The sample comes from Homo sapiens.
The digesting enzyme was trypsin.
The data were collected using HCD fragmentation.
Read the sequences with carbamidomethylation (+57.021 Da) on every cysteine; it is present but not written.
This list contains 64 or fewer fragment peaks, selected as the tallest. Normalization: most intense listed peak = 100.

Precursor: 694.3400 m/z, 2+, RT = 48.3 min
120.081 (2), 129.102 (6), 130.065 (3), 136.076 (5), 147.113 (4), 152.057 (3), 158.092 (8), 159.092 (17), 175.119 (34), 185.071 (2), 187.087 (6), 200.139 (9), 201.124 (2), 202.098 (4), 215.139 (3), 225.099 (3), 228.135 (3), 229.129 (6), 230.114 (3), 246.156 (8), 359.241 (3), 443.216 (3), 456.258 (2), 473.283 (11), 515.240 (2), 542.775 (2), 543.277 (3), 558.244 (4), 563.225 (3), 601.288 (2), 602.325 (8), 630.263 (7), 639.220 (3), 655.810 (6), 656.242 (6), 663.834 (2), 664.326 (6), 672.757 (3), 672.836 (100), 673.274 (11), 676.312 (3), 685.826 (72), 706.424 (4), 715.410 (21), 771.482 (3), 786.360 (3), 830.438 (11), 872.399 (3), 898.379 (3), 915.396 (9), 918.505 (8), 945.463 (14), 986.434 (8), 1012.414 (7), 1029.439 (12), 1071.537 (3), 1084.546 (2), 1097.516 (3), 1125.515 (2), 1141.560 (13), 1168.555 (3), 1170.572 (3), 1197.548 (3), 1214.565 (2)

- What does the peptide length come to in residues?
  A total of 11 residues.

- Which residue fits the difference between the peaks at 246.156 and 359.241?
  The step is 113.085; leucine or isoleucine (L/I) has residue mass 113.084 and matches it.

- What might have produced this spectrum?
  [Carbamyl]-WGRDDIENIAR
Assignment confidence: 99%
Lower-ranked matches: none found

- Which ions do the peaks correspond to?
  158.092 y1-NH3
159.092 W immonium
175.119 y1
200.139 int NI-CO
202.098 a1
228.135 int NI
229.129 y2-NH3
246.156 y2
359.241 y3
443.216 b3
456.258 y4-NH3
473.283 y4
542.775 y9-NH3^2
543.277 y9-NH3^2 M+1
558.244 b4
602.325 y5
656.242 b5-NH3
673.274 b5
685.826 precursor-NH3^2
715.410 y6
786.360 b6
830.438 y7
915.396 b7
945.463 y8
1012.414 b8-NH3
1029.439 b8
1084.546 y9-NH3
1141.560 y10-NH3

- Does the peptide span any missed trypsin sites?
  Uncut after R3; total 1.